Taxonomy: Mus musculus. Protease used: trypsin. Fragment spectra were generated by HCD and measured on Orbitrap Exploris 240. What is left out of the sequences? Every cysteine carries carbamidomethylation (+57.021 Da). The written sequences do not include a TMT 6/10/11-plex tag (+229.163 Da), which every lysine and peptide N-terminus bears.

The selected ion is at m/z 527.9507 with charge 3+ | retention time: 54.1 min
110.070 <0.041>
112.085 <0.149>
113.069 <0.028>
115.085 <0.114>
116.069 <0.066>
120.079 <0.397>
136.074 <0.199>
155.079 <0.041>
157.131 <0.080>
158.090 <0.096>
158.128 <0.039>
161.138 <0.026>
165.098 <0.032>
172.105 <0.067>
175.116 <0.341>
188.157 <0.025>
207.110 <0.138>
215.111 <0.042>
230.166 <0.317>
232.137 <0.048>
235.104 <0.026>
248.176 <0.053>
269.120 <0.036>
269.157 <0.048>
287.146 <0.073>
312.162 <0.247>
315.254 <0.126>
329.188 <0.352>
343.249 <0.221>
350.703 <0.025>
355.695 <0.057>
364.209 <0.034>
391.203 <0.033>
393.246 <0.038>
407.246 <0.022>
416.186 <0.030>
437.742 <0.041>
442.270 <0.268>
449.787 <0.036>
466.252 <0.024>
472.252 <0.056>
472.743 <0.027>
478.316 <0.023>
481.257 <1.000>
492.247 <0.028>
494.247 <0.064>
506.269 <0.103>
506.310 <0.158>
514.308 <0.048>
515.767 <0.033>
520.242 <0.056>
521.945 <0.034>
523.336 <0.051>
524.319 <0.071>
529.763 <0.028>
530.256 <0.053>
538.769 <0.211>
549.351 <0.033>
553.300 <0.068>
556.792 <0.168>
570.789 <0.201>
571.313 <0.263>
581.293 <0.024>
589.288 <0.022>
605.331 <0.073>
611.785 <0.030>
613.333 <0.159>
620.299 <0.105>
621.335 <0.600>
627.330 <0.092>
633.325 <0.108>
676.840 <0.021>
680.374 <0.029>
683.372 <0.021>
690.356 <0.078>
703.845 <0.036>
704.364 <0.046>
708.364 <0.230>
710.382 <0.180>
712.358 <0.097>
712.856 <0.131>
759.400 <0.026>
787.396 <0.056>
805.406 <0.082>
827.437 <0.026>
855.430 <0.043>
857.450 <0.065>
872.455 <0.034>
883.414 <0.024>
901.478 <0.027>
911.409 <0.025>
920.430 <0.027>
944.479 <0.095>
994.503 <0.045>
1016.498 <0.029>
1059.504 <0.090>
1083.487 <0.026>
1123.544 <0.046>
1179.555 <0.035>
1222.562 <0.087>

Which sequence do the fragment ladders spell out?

With a charge of 3+, the precursor at m/z 527.9507 amounts to 1580.830 Da as a neutral molecule.

y series from the C-terminal end, starting value H2O + H+ (19.018):
y1 175.116: +156.098 = R
y2 232.137: +57.021 = G
y3 329.188: +97.051 = P
y4 442.270: +113.082 = L/I
y5 571.313: +129.043 = E
Gap between the last y ion and the whole peptide (MH+): 1010.52 = a gap, not read here

b series, N-terminal residue first, counted from a proton (1.007):
b1 343.249: +342.242 = L/I with the terminal +229.16
b2 506.310: +163.061 = Y
b3 621.335: +115.025 = a gap consistent with D
b4 708.364: +87.029 = S
b5 855.430: +147.066 = F

From b 855.430, y 571.313 and the neutral mass: 156.10 = R

Sequence with mass gaps: LY[gap 115.025]SFRELPGR. L stands for leucine or isoleucine, which have the same mass.

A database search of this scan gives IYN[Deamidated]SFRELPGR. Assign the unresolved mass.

- N[Deamidated]: calculated 115.027, observed 115.025
The whole peptide comes to 1580.851 Da, against 1580.830 measured.

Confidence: very high, 99%
Ion assignments: {"481.257": "y8++", "621.335": "b3", "120.079": "immonium F", "329.188": "y3", "175.116": "y1", "230.166": "tag ion", "442.270": "y4", "571.313": "y5", "312.162": "y3-NH3", "708.364": "b4", "343.249": "b1", "538.769": "y9++", "570.789": "b7++", "136.074": "immonium Y", "710.382": "y6-NH3", "506.310": "b2", "112.085": "immonium R-NH3", "207.110": "int SF-CO", "315.254": "a1", "620.299": "y10++", "506.269": "b6++", "158.090": "y1-NH3", "944.479": "y8-NH3", "627.330": "b8++", "1059.504": "y9-NH3", "1222.562": "y10-NH3", "690.356": "b4-H2O", "553.300": "y5-H2O", "857.450": "y7-NH3", "355.695": "y6-NH3++", "472.252": "y8-H2O++", "520.242": "int SFRE", "530.256": "y9-NH3++", "232.137": "y2", "1123.544": "b7-NH3", "704.364": "b10++", "994.503": "b6-NH3", "855.430": "b5", "215.111": "y2-NH3", "437.742": "y7++", "155.079": "int PG", "364.209": "y6++", "521.945": "precursor-H2O+++", "391.203": "int SFR", "165.098": "y3++", "611.785": "y10-NH3++", "680.374": "a4", "529.763": "y9-H2O++", "472.743": "y8-NH3++", "235.104": "int SF", "827.437": "a5", "478.316": "a2"}